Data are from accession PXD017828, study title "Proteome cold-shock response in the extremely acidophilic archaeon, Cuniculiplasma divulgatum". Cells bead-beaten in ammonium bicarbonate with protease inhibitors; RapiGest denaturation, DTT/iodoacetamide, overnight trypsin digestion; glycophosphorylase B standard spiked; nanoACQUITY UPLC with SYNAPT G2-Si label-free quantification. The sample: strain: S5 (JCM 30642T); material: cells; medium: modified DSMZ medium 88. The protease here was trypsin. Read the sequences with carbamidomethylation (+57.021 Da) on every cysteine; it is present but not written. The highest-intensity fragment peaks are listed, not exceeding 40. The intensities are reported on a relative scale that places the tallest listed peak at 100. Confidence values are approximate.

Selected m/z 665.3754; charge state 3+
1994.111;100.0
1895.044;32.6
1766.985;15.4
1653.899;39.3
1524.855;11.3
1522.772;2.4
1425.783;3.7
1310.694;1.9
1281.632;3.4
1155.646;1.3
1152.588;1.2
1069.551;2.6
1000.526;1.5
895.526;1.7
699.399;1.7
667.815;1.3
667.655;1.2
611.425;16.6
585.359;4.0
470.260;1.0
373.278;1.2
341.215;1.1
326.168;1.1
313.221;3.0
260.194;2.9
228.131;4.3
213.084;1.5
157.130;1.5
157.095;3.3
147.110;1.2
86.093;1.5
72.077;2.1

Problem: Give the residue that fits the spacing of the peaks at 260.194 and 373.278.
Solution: Gap 113.084: leucine or isoleucine (L/I), residue mass 113.084.

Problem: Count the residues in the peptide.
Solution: 18 amino acid residues.

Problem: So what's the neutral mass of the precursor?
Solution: 1993.104 Da, where the mass equals 3 times (m/z − 1.00728).

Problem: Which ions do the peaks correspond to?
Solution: 1994.11 -> prec | 1653.90 -> y14 | 1895.04 -> y17 | 1766.99 -> y15 | 1524.86 -> y13 | 228.13 -> b3 | 585.36 -> y5 | 1425.78 -> y12 | 157.10 -> b2 | 313.22 -> a4 | 260.19 -> y2 | 699.40 -> y6 | 895.53 -> y8 | 1155.65 -> y10 | 373.28 -> y3 | 147.11 -> y1 | 341.22 -> b4 | 326.17 -> internal-PDI | 470.26 -> b5

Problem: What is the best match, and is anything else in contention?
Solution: VGAIEVNRPYPVNPDILK 99%

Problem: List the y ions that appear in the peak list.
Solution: y1, y2, y3, y5, y6, y8, y10, y12, y13, y14, y15 and y17.

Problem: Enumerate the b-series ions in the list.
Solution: b2, b3, b4 and b5.

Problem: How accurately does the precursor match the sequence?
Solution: The calculated m/z equals 665.3738; accordingly, the error equals +2.4 ppm.

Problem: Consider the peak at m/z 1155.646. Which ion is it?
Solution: You are looking at y10 at m/z 1155.646, which corresponds to the last 10 residues (PYPVNPDILK), charge 1+.